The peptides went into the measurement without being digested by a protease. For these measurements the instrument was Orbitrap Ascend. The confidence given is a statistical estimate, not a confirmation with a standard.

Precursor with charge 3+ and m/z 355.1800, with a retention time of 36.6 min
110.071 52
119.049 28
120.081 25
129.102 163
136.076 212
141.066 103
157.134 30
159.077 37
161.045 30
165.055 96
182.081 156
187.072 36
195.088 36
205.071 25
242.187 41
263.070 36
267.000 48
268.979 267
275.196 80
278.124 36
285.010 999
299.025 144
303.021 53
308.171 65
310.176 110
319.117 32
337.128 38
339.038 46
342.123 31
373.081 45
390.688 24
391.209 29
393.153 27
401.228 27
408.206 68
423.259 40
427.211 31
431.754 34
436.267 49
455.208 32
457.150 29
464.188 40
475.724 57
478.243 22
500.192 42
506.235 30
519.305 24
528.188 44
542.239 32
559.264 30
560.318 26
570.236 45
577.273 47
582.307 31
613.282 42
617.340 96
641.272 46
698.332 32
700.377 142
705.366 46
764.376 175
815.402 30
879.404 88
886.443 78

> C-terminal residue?
Tyrosine (Y)

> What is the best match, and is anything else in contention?
IADM(+15.99)GHLKY (firm)

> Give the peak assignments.
- 110.071: imm. H
- 136.076: imm. Y
- 157.134: a2
- 182.081: y1
- 308.171: internal GHL
- 310.176: y2
- 342.123: internal M(+15.99)GH
- 423.259: y3
- 436.267: internal GHLK
- 455.208: internal M(+15.99)GHL
- 457.150: internal DM(+15.99)GH
- 475.724: y8²⁺
- 560.318: y4
- 577.273: b6-CH4SO
- 617.340: y5
- 641.272: b6
- 700.377: y6-CH4SO
- 764.376: y6
- 815.402: y7-CH4SO
- 879.404: y7
- 886.443: y8-CH4SO

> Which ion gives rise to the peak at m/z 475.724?
m/z 475.724: y8²⁺, the last 8 residues (ADMGHLKY), charge 2+.